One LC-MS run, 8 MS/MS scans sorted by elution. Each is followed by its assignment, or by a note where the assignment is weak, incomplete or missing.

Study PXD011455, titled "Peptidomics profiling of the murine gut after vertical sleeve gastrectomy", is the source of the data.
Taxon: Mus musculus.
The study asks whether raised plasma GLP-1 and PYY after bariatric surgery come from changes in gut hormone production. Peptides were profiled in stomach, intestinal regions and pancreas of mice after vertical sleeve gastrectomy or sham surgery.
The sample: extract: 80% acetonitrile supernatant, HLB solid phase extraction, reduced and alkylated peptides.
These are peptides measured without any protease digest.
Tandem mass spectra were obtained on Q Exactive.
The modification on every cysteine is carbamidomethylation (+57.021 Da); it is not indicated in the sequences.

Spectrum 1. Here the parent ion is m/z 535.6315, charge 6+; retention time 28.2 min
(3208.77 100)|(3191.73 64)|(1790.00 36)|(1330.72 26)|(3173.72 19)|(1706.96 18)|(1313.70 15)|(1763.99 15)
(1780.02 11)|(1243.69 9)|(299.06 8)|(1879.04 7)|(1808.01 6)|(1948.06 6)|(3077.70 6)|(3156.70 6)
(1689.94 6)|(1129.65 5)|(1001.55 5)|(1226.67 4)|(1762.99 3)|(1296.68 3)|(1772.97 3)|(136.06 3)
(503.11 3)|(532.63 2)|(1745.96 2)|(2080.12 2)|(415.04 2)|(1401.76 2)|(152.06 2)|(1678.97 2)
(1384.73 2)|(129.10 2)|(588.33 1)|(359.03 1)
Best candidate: unassigned

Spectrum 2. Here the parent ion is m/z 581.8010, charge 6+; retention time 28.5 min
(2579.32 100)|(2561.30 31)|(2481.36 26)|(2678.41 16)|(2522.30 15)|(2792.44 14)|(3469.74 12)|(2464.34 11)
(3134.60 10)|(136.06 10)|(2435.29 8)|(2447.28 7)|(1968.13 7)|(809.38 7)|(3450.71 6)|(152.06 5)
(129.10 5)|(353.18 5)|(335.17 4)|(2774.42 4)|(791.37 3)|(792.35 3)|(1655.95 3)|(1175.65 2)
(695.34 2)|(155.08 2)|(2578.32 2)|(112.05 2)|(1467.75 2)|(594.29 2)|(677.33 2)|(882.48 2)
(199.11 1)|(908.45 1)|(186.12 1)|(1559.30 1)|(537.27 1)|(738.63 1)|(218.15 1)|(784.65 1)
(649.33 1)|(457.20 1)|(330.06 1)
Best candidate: no peptide assigned

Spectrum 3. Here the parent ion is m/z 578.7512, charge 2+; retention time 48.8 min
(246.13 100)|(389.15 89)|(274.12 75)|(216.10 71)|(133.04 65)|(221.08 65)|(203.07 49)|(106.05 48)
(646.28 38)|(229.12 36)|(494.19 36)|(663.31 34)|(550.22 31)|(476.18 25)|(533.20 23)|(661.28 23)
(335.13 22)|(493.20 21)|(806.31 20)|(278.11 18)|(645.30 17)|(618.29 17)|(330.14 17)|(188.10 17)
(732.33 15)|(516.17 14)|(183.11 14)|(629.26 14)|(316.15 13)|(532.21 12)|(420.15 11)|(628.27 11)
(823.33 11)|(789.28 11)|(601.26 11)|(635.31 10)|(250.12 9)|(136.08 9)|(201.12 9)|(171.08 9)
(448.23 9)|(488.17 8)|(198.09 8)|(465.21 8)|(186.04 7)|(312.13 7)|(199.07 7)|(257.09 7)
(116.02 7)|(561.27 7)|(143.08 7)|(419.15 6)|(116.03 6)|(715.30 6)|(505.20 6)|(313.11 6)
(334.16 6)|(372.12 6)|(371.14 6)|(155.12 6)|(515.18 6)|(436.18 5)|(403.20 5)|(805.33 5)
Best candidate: NTNYGICLDS [0.99]
Fragment annotation:
(246.13 100) int(IC-CO)|(389.15 89) int(CLD)|(274.12 75) int(IC)|(216.10 71) b2|(133.04 65) imm. C(cam)|(221.08 65) y2|(203.07 49) y2-H2O|(106.05 48) y1
(646.28 38) b6-NH3|(229.12 36) int(LD)|(494.19 36) y4|(663.31 34) b6|(550.22 31) b5|(476.18 25) b4-NH3|(533.20 23) b5-NH3|(661.28 23) ?
(335.13 22) int(NYG)|(493.20 21) b4|(806.31 20) b7-NH3|(278.11 18) int(NY)|(645.30 17) b6-H2O|(618.29 17) ?|(330.14 17) b3|(188.10 17) a2
(732.33 15) ?|(516.17 14) ?|(183.11 14) ?|(629.26 14) ?|(316.15 13) y3-H2O|(532.21 12) b5-H2O|(420.15 11) ?|(628.27 11) ?
(823.33 11) b7|(789.28 11) ?|(601.26 11) ?|(635.31 10) a6|(250.12 9) int(NY-CO)|(136.08 9) imm. Y|(201.12 9) int(LD-CO)|(171.08 9) ?
(448.23 9) ?|(488.17 8) ?|(198.09 8) b2-H2O|(465.21 8) a4|(186.04 7) ?|(312.13 7) b3-H2O|(199.07 7) b2-NH3|(257.09 7) ?
(116.02 7) ?|(561.27 7) ?|(143.08 7) ?|(419.15 6) ?|(116.03 6) ?|(715.30 6) ?|(505.20 6) ?|(313.11 6) b3-NH3
(334.16 6) ?|(372.12 6) ?|(371.14 6) ?|(155.12 6) ?|(515.18 6) ?|(436.18 5) int(TNYG)|(403.20 5) ?|(805.33 5) b7-H2O

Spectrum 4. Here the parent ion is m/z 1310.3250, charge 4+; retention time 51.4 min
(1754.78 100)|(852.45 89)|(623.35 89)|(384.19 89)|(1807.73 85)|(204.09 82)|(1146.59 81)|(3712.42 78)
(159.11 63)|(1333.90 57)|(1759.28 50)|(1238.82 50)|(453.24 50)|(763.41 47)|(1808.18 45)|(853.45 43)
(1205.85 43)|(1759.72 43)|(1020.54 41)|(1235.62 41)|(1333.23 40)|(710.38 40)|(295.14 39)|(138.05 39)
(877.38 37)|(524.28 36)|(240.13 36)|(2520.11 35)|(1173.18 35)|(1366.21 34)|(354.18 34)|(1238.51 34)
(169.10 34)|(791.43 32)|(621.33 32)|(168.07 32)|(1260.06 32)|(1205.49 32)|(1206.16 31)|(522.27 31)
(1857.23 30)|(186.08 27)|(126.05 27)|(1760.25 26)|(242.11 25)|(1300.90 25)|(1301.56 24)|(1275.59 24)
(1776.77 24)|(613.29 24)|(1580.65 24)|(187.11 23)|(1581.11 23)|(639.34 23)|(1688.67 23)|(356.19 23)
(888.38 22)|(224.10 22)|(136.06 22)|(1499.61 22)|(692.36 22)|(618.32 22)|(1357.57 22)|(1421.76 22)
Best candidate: none found

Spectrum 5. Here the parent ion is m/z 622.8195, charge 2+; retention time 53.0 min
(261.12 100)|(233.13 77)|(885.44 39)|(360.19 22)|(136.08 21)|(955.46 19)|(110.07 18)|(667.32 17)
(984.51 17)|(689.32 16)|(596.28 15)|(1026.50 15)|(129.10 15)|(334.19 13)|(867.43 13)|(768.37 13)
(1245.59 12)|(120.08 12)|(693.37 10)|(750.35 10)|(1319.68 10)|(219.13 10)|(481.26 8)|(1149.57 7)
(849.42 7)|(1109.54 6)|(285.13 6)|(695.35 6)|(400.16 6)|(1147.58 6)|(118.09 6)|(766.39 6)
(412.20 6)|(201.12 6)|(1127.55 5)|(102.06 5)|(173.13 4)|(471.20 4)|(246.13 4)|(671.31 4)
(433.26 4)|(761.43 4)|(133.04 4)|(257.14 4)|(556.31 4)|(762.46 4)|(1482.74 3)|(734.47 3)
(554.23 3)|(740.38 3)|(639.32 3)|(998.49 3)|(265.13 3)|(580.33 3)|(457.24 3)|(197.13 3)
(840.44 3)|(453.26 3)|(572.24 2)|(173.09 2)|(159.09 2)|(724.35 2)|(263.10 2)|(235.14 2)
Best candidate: PYVPVHFDATV [0.99]
Fragment annotation:
(261.12 100) b2|(233.13 77) a2|(885.44 39) y8|(360.19 22) b3|(136.08 21) imm. Y|(955.46 19) b8|(110.07 18) imm. H|(667.32 17) int(PVHFDA)
(984.51 17) y9|(689.32 16) y6|(596.28 15) int(PVHFD)|(1026.50 15) b9|(129.10 15) ?|(334.19 13) int(PVH)|(867.43 13) y8-H2O|(768.37 13) ?
(1245.59 12) ?|(120.08 12) imm. F|(693.37 10) b6|(750.35 10) ?|(1319.68 10) ?|(219.13 10) y2|(481.26 8) int(PVHF)|(1149.57 7) ?
(849.42 7) ?|(1109.54 6) b10-H2O|(285.13 6) int(HF)|(695.35 6) ?|(400.16 6) int(HFD)|(1147.58 6) y10|(118.09 6) y1|(766.39 6) ?
(412.20 6) ?|(201.12 6) y2-H2O|(1127.55 5) b10|(102.06 5) ?|(173.13 4) ?|(471.20 4) int(HFDA)|(246.13 4) ?|(671.31 4) y6-H2O
(433.26 4) int(VPVH)|(761.43 4) ?|(133.04 4) ?|(257.14 4) int(HF-CO)|(556.31 4) b5|(762.46 4) ?|(1482.74 3) ?|(734.47 3) ?
(554.23 3) ?|(740.38 3) ?|(639.32 3) ?|(998.49 3) ?|(265.13 3) ?|(580.33 3) ?|(457.24 3) b4|(197.13 3) int(VP)
(840.44 3) b7|(453.26 3) ?|(572.24 2) ?|(173.09 2) int(AT)|(159.09 2) ?|(724.35 2) ?|(263.10 2) int(FD)|(235.14 2) ?

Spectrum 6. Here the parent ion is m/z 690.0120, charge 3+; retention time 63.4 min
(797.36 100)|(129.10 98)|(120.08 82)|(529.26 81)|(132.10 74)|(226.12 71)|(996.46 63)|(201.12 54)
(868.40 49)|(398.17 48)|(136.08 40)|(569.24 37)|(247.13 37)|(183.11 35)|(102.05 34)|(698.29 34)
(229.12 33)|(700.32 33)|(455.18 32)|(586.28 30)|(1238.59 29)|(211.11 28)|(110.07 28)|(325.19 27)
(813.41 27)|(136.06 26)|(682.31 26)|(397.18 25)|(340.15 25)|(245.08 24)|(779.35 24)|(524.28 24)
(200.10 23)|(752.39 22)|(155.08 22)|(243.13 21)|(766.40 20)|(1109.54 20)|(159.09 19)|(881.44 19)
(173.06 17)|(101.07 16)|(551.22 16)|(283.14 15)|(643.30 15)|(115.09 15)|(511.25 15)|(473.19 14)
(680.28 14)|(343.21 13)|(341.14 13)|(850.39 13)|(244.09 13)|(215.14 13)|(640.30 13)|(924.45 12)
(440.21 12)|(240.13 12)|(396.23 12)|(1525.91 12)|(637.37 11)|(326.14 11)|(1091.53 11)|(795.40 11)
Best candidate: TVNTSVSIMASAVAPTYAGDL [0.25]
Fragment annotation:
(797.36 100) ?|(129.10 98) ?|(120.08 82) ?|(529.26 81) ?|(132.10 74) y1|(226.12 71) ?|(996.46 63) ?|(201.12 54) b2
(868.40 49) ?|(398.17 48) ?|(136.08 40) imm. Y|(569.24 37) ?|(247.13 37) y2|(183.11 35) b2-H2O|(102.05 34) ?|(698.29 34) ?
(229.12 33) y2-H2O|(700.32 33) ?|(455.18 32) ?|(586.28 30) ?|(1238.59 29) ?|(211.11 28) ?|(110.07 28) ?|(325.19 27) ?
(813.41 27) ?|(136.06 26) ?|(682.31 26) ?|(397.18 25) ?|(340.15 25) ?|(245.08 24) ?|(779.35 24) ?|(524.28 24) ?
(200.10 23) ?|(752.39 22) ?|(155.08 22) ?|(243.13 21) ?|(766.40 20) ?|(1109.54 20) ?|(159.09 19) ?|(881.44 19) ?
(173.06 17) ?|(101.07 16) ?|(551.22 16) ?|(283.14 15) ?|(643.30 15) ?|(115.09 15) ?|(511.25 15) ?|(473.19 14) ?
(680.28 14) ?|(343.21 13) ?|(341.14 13) ?|(850.39 13) ?|(244.09 13) ?|(215.14 13) ?|(640.30 13) ?|(924.45 12) ?
(440.21 12) ?|(240.13 12) ?|(396.23 12) ?|(1525.91 12) ?|(637.37 11) ?|(326.14 11) ?|(1091.53 11) b11|(795.40 11) ?

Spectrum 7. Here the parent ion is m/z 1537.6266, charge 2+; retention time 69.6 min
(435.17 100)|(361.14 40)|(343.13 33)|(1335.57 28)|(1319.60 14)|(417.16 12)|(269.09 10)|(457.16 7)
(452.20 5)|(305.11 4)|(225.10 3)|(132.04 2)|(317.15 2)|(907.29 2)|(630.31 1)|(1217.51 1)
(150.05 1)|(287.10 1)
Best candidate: none found

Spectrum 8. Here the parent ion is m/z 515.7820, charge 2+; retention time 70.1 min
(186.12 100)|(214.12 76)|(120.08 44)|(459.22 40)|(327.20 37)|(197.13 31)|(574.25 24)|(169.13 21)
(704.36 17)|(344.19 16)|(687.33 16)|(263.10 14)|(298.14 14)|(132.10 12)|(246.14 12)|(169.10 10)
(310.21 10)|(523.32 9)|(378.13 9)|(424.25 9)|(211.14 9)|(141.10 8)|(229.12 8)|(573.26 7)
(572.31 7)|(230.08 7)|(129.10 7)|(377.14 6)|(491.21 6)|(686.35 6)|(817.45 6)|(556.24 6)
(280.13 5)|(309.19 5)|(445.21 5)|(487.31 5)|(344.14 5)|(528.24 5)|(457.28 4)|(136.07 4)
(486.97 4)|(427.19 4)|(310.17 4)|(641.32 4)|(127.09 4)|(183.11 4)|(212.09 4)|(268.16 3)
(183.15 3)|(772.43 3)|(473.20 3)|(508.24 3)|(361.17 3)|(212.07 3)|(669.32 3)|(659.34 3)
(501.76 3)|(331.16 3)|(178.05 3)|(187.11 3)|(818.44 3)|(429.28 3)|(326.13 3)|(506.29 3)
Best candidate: NVLPVFDNL [0.98]
Fragment annotation:
(186.12 100) a2|(214.12 76) b2|(120.08 44) imm. F|(459.22 40) int(PVFD)|(327.20 37) b3|(197.13 31) int(PV)|(574.25 24) ?|(169.13 21) int(PV-CO)
(704.36 17) y6|(344.19 16) int(PVF)|(687.33 16) y6-NH3|(263.10 14) int(FD)|(298.14 14) ?|(132.10 12) y1|(246.14 12) y2|(169.10 10) ?
(310.21 10) int(VLP)|(523.32 9) b5|(378.13 9) ?|(424.25 9) b4|(211.14 9) int(LP)|(141.10 8) ?|(229.12 8) y2-NH3|(573.26 7) ?
(572.31 7) ?|(230.08 7) int(DN)|(129.10 7) ?|(377.14 6) int(FDN)|(491.21 6) y4-NH3|(686.35 6) y6-H2O|(817.45 6) y7|(556.24 6) ?
(280.13 5) ?|(309.19 5) b3-H2O|(445.21 5) ?|(487.31 5) ?|(344.14 5) y3-NH3|(528.24 5) ?|(457.28 4) int(LPVF)|(136.07 4) ?
(486.97 4) ?|(427.19 4) ?|(310.17 4) b3-NH3|(641.32 4) ?|(127.09 4) ?|(183.11 4) ?|(212.09 4) ?|(268.16 3) ?
(183.15 3) int(LP-CO)|(772.43 3) ?|(473.20 3) ?|(508.24 3) y4|(361.17 3) y3|(212.07 3) ?|(669.32 3) ?|(659.34 3) ?
(501.76 3) ?|(331.16 3) ?|(178.05 3) ?|(187.11 3) ?|(818.44 3) ?|(429.28 3) ?|(326.13 3) ?|(506.29 3) b5-NH3